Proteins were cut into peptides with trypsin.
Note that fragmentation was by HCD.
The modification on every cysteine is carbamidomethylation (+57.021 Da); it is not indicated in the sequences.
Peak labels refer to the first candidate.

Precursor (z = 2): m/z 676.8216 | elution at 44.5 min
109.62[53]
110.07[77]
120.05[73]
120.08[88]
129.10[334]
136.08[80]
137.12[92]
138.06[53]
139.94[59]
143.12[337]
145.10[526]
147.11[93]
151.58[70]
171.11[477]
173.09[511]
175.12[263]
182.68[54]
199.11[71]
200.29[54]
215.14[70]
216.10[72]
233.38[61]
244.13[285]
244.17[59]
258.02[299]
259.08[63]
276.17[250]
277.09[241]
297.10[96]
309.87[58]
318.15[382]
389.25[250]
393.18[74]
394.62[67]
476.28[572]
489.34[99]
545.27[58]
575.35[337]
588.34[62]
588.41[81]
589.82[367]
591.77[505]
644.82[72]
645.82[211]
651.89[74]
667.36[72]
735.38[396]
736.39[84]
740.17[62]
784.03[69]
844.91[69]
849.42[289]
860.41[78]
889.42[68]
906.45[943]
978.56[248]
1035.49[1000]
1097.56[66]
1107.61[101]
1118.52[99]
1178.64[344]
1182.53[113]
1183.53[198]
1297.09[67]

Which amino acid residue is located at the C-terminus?
The residue is arginine (R).

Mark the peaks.
a2 = 143.12 | b2 = 171.11 | y1 = 175.12 | int. LT = 215.14 | int. M[Oxidation]E-H2O = 259.08 | y2 = 276.17 | int. M[Oxidation]E = 277.09 | b3 = 318.15 | y3 = 389.25 | y4 = 476.28 | y5 = 575.35 | y10^2 = 591.77 | parent-CH4SO^2 = 644.82 | y6 = 735.38 | y7 = 849.42 | y8-NH3 = 889.42 | y8 = 906.45 | y9 = 1035.49 | y10-CH4SO = 1118.52 | y10 = 1182.53

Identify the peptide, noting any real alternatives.
GIM[Oxidation]EGNCVSLTR
Match confidence: 0.99
Alternatives: none

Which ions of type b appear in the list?
b2 and b3.